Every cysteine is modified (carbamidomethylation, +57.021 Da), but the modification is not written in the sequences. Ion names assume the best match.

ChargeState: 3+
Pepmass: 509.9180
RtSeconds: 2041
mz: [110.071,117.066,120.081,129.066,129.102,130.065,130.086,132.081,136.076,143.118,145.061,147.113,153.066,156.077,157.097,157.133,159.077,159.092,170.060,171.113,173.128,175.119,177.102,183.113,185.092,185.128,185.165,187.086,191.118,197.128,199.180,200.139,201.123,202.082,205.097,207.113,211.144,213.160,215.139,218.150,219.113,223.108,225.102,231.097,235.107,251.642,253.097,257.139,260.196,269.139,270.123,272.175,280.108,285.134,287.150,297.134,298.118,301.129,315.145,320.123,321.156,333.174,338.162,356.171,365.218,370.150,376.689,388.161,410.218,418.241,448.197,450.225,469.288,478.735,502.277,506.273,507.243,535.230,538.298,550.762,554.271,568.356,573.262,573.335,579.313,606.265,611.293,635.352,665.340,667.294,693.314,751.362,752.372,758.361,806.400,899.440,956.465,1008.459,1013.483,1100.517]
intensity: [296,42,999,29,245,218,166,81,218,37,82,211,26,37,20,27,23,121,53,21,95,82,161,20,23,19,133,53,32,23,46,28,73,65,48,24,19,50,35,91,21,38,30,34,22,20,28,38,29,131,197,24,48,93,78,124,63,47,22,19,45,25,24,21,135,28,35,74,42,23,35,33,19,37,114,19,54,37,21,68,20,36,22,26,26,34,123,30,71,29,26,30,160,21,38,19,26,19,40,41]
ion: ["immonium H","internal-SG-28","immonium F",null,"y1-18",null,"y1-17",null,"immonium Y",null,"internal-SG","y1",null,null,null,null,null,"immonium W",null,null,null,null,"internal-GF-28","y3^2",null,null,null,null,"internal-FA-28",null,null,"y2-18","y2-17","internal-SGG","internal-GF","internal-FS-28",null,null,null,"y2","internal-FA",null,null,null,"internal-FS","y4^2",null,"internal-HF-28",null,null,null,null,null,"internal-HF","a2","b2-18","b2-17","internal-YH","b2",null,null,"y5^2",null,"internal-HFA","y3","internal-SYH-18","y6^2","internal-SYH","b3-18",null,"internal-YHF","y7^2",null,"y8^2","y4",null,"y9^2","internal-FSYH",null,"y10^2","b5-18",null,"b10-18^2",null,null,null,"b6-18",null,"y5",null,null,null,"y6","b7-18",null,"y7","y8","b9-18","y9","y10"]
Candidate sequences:
1. QWLSGGFSYHFAK	confident, 99%
PTMs: none
Elemental formula: C74H98N18O18
Theoretical neutral mass: 1526.7306 Da
Intensity explained: 69%
Bond coverage: 11 of 12
Protein match: Outer membrane protein transport protein (VSAL_I2269, B6EJ27)
Species: Aliivibrio salmonicida

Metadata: Derived from Aliivibrio salmonicida LFI1238. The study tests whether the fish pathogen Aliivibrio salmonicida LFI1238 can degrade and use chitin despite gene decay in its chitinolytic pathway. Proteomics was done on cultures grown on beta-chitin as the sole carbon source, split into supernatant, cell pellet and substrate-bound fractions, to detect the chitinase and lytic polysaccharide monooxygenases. The sample: strain: LFI1238; medium: minimal medium with 1% beta-chitin as sole carbon source; time: mid-exponential phase. Digestion was done with trypsin. The fragmentation method was HCD, and the measurements were made on Q Exactive.